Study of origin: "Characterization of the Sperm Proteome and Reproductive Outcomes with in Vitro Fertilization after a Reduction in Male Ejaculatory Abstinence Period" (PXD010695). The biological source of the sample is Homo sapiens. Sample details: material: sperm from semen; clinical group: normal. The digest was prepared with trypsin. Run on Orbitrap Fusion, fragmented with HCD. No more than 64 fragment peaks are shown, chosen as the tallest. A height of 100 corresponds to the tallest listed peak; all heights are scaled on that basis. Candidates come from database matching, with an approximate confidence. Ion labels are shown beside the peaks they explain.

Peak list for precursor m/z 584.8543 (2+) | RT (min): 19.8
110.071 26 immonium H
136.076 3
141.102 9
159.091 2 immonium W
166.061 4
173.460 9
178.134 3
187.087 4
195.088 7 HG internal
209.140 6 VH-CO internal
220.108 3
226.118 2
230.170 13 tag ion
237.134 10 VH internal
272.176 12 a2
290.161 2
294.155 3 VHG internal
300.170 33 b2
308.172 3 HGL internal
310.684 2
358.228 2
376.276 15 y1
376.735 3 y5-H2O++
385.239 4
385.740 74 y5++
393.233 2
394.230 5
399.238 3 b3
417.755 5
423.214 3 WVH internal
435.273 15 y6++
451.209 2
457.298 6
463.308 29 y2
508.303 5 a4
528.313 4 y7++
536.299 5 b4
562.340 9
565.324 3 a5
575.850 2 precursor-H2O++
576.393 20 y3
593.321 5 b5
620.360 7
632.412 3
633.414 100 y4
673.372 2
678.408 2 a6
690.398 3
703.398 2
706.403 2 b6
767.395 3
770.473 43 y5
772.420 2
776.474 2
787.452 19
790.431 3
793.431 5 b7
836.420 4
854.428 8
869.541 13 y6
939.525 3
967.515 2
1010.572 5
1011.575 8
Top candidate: LWVHGLSK[TMT6plex] (0.99)
PTMs: a TMT 6/10/11-plex tag on K8
Molecular formula: C53[13C]4H90N13[15N]O12
Precursor mass error: -2.3 ppm
Bonds covered: 7 of 7
Residues the ladder does not order: none